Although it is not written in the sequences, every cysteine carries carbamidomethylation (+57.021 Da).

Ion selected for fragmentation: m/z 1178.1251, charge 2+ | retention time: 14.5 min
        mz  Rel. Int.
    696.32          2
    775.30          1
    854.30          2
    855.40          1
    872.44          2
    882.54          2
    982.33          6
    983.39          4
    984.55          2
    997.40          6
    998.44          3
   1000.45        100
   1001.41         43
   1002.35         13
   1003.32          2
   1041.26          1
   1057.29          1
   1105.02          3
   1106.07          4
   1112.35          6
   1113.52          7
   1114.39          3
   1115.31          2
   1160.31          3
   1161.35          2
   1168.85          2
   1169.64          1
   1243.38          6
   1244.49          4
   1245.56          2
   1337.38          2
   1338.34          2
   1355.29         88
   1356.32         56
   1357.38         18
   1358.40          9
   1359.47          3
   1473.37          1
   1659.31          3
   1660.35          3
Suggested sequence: IKLELVGEDDAGDPKTGTAVAQK
Reliability: 99%
Modified residues: none; Formula: C101H171N27O37
Annotation: y8+ 775.30, y10+ 1000.45, y13+ 1243.38, b6+ 696.32, b8+ 882.54, b9+ 997.40, b10+ 1112.35, b13+ 1355.29, y10-H2O+ 982.33, b13-H2O+ 1337.38, a8+ 854.30, p-H2O++ 1168.85, b9+ 13C 998.44, y10+ 13C 1001.41, y13+ 13C 1244.49, b13+ 13C 1356.32

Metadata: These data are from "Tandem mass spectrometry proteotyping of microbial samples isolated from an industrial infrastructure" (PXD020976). Cleaved with trypsin. The data come from LTQ Orbitrap. MS2 resolution: low (0.5 m/z tolerance).